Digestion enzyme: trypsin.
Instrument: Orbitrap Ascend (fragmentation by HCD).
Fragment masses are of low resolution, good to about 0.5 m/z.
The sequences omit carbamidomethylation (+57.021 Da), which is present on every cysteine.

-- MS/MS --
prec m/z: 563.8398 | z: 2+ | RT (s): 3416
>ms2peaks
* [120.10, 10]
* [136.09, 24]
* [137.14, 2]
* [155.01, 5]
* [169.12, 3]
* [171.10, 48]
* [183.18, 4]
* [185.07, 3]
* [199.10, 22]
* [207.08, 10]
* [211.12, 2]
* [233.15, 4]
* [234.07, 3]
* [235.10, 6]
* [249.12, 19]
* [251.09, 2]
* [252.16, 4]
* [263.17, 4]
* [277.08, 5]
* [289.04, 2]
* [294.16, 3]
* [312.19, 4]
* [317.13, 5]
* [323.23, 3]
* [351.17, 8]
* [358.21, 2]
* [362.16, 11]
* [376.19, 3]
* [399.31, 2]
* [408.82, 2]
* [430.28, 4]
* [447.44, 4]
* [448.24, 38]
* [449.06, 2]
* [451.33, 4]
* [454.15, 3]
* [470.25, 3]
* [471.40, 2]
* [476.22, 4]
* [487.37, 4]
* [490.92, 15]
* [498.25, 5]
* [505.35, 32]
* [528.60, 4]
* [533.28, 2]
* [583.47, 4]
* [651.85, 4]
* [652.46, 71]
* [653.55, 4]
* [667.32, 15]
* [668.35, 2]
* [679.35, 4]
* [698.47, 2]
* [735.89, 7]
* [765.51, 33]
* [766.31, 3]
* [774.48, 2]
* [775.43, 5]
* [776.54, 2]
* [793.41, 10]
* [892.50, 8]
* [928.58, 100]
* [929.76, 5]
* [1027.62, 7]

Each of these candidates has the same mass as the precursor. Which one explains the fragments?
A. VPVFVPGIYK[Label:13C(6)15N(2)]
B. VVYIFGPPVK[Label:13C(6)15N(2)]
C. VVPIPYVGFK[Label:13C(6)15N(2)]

Selected: B, VVYIFGPPVK[Label:13C(6)15N(2)].

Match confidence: 98%
Fragment annotation:
155.01: y1
351.17: y3
448.24: y4
505.35: y5
652.46: y6
765.51: y7
928.58: y8
1027.62: y9
199.10: b2
362.16: b3
679.35: b6
430.28: y4-18
171.10: a2
447.44: a4
120.10: Imm-F
136.09: Imm-Y
449.06: y4 iso1
653.55: y6 iso1
766.31: y7 iso1
929.76: y8 iso1